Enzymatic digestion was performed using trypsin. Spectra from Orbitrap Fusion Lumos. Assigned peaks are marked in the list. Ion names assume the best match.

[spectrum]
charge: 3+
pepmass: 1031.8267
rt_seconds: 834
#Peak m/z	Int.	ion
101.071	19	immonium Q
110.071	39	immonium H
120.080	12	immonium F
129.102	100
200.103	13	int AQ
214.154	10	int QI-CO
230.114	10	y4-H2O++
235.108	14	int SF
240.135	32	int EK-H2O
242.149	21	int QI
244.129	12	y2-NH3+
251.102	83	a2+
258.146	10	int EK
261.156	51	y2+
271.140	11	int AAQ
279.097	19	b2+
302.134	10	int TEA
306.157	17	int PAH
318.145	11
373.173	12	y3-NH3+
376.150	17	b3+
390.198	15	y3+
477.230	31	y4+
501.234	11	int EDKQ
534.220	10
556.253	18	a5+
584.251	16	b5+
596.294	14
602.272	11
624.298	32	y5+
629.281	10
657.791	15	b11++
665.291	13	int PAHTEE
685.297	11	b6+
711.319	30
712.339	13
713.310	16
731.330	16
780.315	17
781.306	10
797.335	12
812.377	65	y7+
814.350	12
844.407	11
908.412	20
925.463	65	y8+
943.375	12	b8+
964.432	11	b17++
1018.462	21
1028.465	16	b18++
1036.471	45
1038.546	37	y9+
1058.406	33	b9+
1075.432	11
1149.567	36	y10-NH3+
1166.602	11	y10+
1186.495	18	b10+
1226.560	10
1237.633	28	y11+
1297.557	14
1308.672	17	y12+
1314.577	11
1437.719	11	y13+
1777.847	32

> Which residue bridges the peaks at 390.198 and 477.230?
The interval measures 87.032 and matches serine (S), residue mass 87.032.

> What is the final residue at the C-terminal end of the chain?
N, asparagine.

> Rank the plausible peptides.
DYPAHTEEDKQIQTEAAQLLTSFSEKN
Posterior probability: 0.99

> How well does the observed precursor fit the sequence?
+0.3 ppm, based on a calculated m/z of 1031.8264.

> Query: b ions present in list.
b2, b3, b5, b6, b8, b9, b10, b11, b17 and b18.

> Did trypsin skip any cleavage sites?
2, C-terminal to K10 and K26.